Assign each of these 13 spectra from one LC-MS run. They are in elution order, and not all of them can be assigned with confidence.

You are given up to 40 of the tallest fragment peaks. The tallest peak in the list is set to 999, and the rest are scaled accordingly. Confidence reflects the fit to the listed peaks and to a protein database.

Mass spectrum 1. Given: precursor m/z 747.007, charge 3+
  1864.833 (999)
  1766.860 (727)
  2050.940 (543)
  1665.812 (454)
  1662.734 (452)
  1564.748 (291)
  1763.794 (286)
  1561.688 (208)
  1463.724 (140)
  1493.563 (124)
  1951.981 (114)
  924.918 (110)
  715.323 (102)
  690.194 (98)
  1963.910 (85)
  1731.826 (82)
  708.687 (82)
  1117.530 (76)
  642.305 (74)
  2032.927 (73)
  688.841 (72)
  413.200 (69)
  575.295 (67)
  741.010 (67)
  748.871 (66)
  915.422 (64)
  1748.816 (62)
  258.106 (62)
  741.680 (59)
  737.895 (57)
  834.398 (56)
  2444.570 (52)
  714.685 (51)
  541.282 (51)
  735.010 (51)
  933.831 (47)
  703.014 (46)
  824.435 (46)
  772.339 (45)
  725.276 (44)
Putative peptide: STSVTTTSSAS(ph)VTTTSNASGRR 25% / STSVTTTSS(ph)ASVTTTSNASGRR 25% / STSVTTTSSASVTTTSNAS(ph)GRR 10% / STSVTTTSSASVTTTS(ph)NASGRR 10%
The site of the modification is ambiguous.
Observed mass: 2237.999 Da
Assignments under the best match: 258.106 b3-H2O, 575.295 y11++, 688.841 y14-H3PO4++, 741.010 prec-H2O+++, 772.339 y15-H2O++, 834.398 b9-H2O, 1463.724 y15-H3PO4, 1561.688 y15, 1564.748 y16-H3PO4, 1662.734 y16, 1665.812 y17-H3PO4, 1763.794 y17, 1766.860 y18-H3PO4, 1864.833 y18, 1963.910 y19, 2032.927 y20-H2O, 2050.940 y20

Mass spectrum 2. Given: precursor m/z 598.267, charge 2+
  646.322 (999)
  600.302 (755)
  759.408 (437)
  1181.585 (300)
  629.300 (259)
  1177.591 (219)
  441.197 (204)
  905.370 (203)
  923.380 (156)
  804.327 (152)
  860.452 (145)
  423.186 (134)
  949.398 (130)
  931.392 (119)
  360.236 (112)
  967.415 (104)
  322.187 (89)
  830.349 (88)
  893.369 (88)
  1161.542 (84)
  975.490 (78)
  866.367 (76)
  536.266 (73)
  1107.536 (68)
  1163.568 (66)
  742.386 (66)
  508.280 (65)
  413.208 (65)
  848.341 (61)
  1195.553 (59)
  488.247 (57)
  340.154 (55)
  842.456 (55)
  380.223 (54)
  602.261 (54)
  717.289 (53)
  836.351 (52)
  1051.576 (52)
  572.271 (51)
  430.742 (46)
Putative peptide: DITSDT(-h2o)SGDFR 10% / DITSD(-h2o)TSGDFR 10% / DITSDTSGD(-h2o)FR 10% / DITS(-h2o)DTSGDFR 5%
The site of the modification is ambiguous.
Observed mass: 1194.519 Da
Assignments under the best match: 322.187 y2, 848.341 y8-H2O, 866.367 y8, 949.398 y9-H2O, 967.415 y9

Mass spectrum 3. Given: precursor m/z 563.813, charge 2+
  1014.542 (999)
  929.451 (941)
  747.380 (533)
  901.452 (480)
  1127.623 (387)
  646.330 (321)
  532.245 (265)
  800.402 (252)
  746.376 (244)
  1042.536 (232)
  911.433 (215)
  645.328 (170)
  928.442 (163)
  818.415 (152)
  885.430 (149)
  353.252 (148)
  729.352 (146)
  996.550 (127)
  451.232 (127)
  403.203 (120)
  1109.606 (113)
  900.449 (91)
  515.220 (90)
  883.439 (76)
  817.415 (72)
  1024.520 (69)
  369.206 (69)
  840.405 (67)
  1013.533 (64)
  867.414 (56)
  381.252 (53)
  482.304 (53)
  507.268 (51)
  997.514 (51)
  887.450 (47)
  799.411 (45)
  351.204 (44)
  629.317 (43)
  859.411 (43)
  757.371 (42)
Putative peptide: ILT(-h2o)ATIENNR 90%
Modifications: dehydration on T3
Formula: C48H83N15O16
Observed mass: 1125.611 Da
Stretches of unproven order: N8-R10
Assignments: 353.252 a4, 381.252 b4, 403.203 y3, 507.268 y9++, 515.220 y4-NH3, 532.245 y4, 645.328 y5, 729.352 y6-NH3, 746.376 y6, 817.415 y7, 900.449 y8, 1013.533 y9

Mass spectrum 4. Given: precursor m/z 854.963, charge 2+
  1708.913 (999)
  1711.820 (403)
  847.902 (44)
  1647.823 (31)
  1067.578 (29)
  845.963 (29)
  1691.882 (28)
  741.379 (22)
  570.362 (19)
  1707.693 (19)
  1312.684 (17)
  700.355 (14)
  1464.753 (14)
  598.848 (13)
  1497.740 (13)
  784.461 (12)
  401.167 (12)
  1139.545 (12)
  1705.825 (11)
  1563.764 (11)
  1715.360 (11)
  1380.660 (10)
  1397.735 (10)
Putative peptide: VEGDLKGPEVDIKGPK(fo) 25% / VEGDLKGPEVDIK(fo)GPK 5% / VEGDLKGPEVDLK(fo)GPK 5%
Observed mass: 1707.911 Da
Assignments under the best match: 401.167 b4, 570.362 y5, 784.461 y7, 845.963 prec-H2O++, 1067.578 y10, 1139.545 b11, 1708.913 prec

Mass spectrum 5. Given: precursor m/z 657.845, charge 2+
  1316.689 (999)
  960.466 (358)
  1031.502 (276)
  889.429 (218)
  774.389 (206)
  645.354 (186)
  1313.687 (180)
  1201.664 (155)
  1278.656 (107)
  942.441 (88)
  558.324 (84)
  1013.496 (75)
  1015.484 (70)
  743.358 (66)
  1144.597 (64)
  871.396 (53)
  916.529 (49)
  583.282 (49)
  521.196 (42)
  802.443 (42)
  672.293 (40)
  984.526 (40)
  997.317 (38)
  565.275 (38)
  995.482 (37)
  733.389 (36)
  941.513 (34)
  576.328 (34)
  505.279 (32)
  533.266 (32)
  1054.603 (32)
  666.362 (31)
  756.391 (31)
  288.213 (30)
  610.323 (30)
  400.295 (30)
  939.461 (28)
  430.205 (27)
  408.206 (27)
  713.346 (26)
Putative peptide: GILAADEST(-h2o)GSIAK 40% / GILAADESTGS(-h2o)IAK 30% / GILAADES(-h2o)TGSIAK 15%
The site of the modification is ambiguous.
Observed mass: 1313.675 Da
Assignments under the best match: 558.324 y6, 645.354 y7, 756.391 y8-H2O, 774.389 y8, 889.429 y9, 942.441 y10-H2O, 960.466 y10, 1013.496 y11-H2O, 1031.502 y11, 1144.597 y12

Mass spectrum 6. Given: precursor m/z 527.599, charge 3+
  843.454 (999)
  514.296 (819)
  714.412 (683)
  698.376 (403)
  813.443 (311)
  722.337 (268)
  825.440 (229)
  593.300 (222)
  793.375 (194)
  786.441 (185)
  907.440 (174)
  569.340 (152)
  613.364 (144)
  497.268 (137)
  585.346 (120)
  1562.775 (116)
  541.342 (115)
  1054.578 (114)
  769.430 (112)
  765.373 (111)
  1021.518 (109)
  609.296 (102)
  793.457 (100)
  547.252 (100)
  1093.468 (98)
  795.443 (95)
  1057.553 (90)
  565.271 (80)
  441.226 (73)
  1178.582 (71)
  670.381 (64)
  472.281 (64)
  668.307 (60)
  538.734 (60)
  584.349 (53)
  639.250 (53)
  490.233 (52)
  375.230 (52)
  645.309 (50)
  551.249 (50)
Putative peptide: VRALEEANADLEVK with an aluminium ion in place of three protons (+23.958 Da) (unlocalised) 40%
Observed mass: 1579.775 Da
Assignments: 375.230 y3, 538.734 b10-NH3++, 541.342 a5, 547.252 b10++, 569.340 b5, 668.307 b12++, 698.376 b6, 769.430 b7, 1093.468 b10

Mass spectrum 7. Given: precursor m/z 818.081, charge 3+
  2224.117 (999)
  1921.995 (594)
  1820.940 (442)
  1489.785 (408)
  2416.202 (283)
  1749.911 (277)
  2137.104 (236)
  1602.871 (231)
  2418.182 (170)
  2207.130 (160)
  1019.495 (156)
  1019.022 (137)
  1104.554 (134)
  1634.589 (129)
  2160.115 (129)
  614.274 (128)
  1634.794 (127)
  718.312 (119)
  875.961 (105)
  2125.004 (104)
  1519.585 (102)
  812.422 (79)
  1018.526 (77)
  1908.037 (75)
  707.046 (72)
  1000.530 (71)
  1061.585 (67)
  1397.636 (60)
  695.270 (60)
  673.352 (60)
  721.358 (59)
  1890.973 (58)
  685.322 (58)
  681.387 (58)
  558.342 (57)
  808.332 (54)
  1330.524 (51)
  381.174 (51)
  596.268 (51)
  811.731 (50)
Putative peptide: EVSTNTAM(ox)IQTS(fo)KTEITELRR 15% / EVSTNTAM(ox)IQT(fo)SKTEITELRR 10%
The site of the modification is ambiguous.
Observed mass: 2451.221 Da
Assignments under the best match: 614.274 b6-H2O, 685.322 b7-H2O, 812.422 prec-NH3+++, 1000.530 y8-NH3, 1018.526 y17++, 1019.022 y17++ 13C, 1489.785 y12, 1602.871 y13, 1749.911 y14, 1820.940 y15, 1921.995 y16, 2137.104 y18, 2160.115 y19-CH4SO, 2207.130 y19-NH3, 2224.117 y19

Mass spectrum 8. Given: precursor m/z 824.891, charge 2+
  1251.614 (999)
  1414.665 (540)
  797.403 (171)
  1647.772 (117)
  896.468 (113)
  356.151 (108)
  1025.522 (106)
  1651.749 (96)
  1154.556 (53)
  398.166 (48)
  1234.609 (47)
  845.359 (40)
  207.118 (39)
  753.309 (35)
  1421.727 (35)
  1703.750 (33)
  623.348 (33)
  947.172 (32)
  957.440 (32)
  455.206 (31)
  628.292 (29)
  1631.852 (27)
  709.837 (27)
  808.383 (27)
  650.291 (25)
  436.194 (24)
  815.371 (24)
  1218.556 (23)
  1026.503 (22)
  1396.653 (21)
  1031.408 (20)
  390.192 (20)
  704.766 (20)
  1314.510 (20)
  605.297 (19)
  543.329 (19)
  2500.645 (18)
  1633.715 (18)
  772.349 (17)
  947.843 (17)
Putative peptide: SFYPEEVSSM(diox)VLTK 85%
Modifications: dioxidation on M10
Formula: C73H113N15O26S
Observed mass: 1647.767 Da
Stretches of unproven order: S1-F2, M10-K14
Assignments: 398.166 b3, 623.348 y5, 753.309 b6, 797.403 y7, 896.468 y8, 1025.522 y9, 1154.556 y10, 1234.609 y11-NH3, 1251.614 y11, 1396.653 y12-H2O, 1414.665 y12

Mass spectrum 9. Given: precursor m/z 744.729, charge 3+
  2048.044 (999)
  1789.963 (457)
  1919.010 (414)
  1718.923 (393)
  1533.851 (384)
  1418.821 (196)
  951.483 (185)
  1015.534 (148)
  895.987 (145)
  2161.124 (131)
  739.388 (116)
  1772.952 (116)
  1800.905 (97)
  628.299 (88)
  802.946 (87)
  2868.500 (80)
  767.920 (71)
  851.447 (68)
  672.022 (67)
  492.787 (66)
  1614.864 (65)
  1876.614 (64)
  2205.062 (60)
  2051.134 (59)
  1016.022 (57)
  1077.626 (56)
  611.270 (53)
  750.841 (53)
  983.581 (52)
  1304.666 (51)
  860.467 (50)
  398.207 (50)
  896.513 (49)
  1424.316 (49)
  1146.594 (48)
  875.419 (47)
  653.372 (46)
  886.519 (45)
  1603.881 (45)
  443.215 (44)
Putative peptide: ALEEANADLEVKIRD(-h2o)WHLK 70% / ALEEANADLE(-h2o)VKIRDWHLK 10%
The site of the modification is ambiguous.
Observed mass: 2231.165 Da
Assignments under the best match: 443.215 b4, 611.270 b6-NH3, 628.299 b6, 653.372 y10++, 767.920 b14-H2O++, 802.946 y13++, 851.447 y14-NH3++, 951.483 y16-NH3++, 1015.534 y17-H2O++, 1016.022 y17-NH3++, 1077.626 y8, 1418.821 y11, 1533.851 y12, 1718.923 y14, 1772.952 y15-NH3, 1789.963 y15, 1919.010 y16, 2048.044 y17, 2161.124 y18

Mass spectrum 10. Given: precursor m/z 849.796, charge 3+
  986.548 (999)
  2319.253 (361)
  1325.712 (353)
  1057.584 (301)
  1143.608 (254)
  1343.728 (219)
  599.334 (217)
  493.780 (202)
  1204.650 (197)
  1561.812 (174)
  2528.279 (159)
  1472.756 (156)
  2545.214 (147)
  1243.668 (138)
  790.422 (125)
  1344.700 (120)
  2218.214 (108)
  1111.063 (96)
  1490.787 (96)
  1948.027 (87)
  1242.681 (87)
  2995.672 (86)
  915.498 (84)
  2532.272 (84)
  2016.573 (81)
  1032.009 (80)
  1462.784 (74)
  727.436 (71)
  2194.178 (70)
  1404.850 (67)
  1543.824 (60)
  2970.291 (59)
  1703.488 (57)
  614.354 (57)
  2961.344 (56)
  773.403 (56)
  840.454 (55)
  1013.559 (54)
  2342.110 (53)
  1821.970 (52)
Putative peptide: VETGVLKP(ox)GM(ox)VVTFAPVNVTTEVK 40%
Observed mass: 2546.366 Da
Assignments: 493.780 y9++, 599.334 b6, 727.436 b7, 773.403 y7-NH3, 790.422 y7, 986.548 y9, 1057.584 y10, 1143.608 b11, 1204.650 y11, 1242.681 b12, 1325.712 b13-H2O, 1343.728 b13, 1462.784 a14, 1472.756 b14-H2O, 1490.787 b14, 1543.824 b15-H2O, 1561.812 b15, 2218.214 y21, 2319.253 y22

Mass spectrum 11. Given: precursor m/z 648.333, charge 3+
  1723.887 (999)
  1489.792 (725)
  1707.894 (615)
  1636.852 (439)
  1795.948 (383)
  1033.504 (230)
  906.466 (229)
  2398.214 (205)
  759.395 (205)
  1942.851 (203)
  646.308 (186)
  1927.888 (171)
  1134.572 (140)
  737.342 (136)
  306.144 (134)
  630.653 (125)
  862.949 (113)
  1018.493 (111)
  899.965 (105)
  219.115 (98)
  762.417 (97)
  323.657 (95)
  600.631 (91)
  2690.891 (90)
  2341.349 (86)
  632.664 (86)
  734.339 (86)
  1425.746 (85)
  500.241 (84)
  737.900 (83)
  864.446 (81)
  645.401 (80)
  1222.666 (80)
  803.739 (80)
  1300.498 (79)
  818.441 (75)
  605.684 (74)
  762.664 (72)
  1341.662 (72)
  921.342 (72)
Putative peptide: FASFIDKVQ(deam)FLEQQNK 90%
Modifications: deamidation on Q9
Formula: C90H135N21O27
Observed mass: 1941.977 Da
Stretches of unproven order: F4-K7, V8-Q9, E12-K16
Assignments: 219.115 b2, 306.144 b3, 323.657 y5++, 500.241 y4-NH3, 646.308 y5, 759.395 y6, 862.949 y14++, 906.466 y7, 1018.493 y8-NH3, 1134.572 y9, 1795.948 y15

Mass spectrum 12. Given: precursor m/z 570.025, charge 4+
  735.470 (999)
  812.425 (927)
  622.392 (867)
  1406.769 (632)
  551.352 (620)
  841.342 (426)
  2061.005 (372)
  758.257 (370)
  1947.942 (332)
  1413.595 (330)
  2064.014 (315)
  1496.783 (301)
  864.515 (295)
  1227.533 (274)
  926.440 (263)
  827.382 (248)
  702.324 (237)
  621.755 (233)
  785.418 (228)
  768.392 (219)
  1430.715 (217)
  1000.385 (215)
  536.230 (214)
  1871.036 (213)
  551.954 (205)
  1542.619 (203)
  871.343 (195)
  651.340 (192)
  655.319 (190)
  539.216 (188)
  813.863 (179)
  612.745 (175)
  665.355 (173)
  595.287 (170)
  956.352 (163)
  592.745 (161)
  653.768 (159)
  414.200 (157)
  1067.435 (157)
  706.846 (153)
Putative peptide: unassigned
Observed mass: 2276.071 Da

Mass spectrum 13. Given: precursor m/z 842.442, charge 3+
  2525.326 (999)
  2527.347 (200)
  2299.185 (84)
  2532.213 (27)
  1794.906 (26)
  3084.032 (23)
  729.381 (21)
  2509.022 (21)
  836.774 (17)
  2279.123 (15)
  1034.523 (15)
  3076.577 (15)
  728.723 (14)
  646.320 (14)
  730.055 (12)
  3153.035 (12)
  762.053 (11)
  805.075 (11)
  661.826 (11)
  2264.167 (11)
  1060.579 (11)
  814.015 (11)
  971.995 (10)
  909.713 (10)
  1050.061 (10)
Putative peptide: LLNN(deam)KFASFIDKVQFLEQQNK 15% / LLN(deam)NKFASFIDKVQFLEQQNK 15%
The site of the modification is ambiguous.
Observed mass: 2524.304 Da
Assignments under the best match: 646.320 y5, 836.774 prec-NH3+++, 1034.523 y8, 1794.906 y15, 2299.185 y19, 2525.326 prec

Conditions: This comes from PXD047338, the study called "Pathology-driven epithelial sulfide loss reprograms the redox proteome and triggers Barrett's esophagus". In terms of species, the sample is from Homo sapiens. Sample details: material: esophageal biopsy. The peptides come from proteins digested with trypsin. Run on timsTOF Pro 2.